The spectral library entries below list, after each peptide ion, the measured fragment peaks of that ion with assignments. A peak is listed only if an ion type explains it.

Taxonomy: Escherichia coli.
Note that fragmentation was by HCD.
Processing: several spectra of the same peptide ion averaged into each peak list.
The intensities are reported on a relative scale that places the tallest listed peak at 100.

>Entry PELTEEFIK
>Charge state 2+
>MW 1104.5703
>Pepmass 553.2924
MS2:
84.081 = 19% = imm. K-NH3
86.097 = 100% = imm. L/I
102.056 = 6% = imm. E
120.081 = 66% = imm. F
129.103 = 26% = y1-H2O
130.087 = 23% = y1-NH3
147.113 = 43% = y1
199.108 = 91% = a2
215.139 = 25% = internal LT
227.103 = 94% = b2
231.097 = 9% = internal TE
243.134 = 5% = internal EL
259.092 = 5% = internal EE
260.197 = 15% = y2
277.119 = 5% = internal EF
340.187 = 26% = b3
360.141 = 14% = internal TEE
406.161 = 7% = internal EEF
407.266 = 17% = y3
507.209 = 11% = internal TEEF
536.310 = 11% = y4
665.351 = 9% = y5
699.321 = 10% = b6
766.399 = 26% = y6
846.390 = 5% = b7
879.483 = 42% = y7
990.517 = 6% = y8-H2O
1008.526 = 24% = y8
END
Assignment confidence: 99%